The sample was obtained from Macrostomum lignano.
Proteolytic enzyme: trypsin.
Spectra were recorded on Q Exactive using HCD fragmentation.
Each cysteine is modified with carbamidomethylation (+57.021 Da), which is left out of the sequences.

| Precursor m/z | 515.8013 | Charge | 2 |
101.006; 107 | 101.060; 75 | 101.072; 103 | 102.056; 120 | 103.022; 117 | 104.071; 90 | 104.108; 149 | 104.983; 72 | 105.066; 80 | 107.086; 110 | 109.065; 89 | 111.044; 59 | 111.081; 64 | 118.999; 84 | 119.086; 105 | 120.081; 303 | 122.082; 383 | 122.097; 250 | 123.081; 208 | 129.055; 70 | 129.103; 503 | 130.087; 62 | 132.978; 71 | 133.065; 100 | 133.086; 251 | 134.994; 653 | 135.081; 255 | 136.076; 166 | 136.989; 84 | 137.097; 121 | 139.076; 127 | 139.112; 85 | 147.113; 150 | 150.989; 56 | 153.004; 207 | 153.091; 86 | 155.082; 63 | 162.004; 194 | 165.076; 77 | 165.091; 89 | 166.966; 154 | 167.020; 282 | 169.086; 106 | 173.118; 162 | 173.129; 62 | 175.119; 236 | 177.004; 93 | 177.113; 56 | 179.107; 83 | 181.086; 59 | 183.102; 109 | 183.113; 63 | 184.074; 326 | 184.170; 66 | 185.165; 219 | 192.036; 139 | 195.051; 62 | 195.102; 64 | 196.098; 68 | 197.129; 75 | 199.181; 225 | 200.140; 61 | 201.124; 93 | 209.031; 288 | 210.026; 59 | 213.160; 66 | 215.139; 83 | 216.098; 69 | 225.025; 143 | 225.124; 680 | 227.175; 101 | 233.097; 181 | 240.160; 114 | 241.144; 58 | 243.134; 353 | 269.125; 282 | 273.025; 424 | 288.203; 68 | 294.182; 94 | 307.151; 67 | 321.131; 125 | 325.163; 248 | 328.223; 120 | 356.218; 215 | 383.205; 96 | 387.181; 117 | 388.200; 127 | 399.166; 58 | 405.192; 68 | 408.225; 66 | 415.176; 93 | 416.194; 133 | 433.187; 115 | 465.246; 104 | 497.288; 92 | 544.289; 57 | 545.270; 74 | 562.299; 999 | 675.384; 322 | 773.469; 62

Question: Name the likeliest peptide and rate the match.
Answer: (ac)-SLIIPGNFK - high

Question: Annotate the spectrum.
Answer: 147.113 (y1+), 294.182 (y2+), 408.225 (y3+), 465.246 (y4+), 562.299 (y5+), 675.384 (y6+), 243.134 (b2+), 356.218 (b3+), 129.103 (y1-H2O+), 130.087 (y1-NH3+), 545.270 (y5-NH3+), 225.124 (b2-H2O+), 102.056 (a1+), 215.139 (a2+), 328.223 (a3+), 269.125 (internal-PGN), 416.194 (internal-PGNF), 120.081 (imm F)

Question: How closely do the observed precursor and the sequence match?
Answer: That is an error of +2.1 ppm, since the calculated m/z is 515.8002.

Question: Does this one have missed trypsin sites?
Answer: There are none.

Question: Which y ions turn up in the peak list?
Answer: y1, y2, y3, y4, y5 and y6.

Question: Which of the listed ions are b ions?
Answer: b2 and b3.